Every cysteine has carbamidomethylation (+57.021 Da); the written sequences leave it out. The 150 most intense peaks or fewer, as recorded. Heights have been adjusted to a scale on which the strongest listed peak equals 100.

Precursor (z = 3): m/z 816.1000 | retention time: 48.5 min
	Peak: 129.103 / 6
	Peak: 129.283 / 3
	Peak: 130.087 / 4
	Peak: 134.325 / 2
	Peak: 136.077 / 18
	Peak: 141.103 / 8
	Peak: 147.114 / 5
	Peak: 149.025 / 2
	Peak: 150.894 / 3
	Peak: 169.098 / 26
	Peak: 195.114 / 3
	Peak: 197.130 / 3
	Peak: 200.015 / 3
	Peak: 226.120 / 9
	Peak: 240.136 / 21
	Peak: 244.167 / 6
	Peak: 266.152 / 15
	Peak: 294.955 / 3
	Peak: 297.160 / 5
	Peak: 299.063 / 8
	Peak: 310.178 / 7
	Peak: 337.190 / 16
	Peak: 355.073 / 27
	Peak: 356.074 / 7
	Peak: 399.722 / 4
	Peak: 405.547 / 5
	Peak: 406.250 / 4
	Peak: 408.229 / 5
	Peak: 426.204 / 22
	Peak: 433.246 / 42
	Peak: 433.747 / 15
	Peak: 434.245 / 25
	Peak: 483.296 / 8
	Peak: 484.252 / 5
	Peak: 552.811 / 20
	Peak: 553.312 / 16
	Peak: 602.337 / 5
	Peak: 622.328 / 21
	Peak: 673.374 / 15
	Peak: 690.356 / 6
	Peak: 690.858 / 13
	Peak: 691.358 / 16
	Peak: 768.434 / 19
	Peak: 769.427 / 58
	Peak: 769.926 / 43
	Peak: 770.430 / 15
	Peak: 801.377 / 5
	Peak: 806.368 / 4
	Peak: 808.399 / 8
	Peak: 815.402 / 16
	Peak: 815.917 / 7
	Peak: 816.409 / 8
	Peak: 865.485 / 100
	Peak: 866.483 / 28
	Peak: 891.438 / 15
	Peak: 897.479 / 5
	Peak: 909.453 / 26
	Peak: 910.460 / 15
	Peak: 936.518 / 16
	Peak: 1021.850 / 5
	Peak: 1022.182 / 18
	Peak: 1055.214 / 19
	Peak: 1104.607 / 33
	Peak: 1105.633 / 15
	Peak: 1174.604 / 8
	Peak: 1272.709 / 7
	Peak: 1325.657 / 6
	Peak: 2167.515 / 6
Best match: PQAEPVWTPPAPAPAAPPSTPAAPK
Confidence: 0.90
Mods: none
From protein: Reticulon-4 (RTN4, Q9NQC3)
Residues: 153-177
Identified fragments: 129.10 y1-H2O, 130.09 y1-NH3, 141.10 internal PA-CO, 147.11 y1, 169.10 internal PA, 195.11 internal PP, 197.13 internal PV, 226.12 b2, 240.14 internal APA, 244.17 y2, 266.15 internal PPA, 297.16 b3, 337.19 internal PAPA, 408.23 internal PAPAA, 426.20 b4, 433.25 y9 2+, 433.75 y9 2+ M+1, 434.25 internal PPAPA, 483.30 y5, 552.81 y12 2+, 553.31 y12 2+ M+1, 622.33 b6, 768.43 y8, 769.43 y17 2+, 769.93 y17 2+ M+1, 770.43 y17 2+ M+2, 808.40 b7, 865.49 y9, 866.48 y9 M+1, 891.44 b8-H2O, 909.45 b8, 910.46 b8 M+1, 936.52 y10, 1104.61 y12, 1174.60 b11, 1272.71 y14, 1325.66 b13-NH3

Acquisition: Material from Homo sapiens was analysed. The experiment used HCD for fragmentation.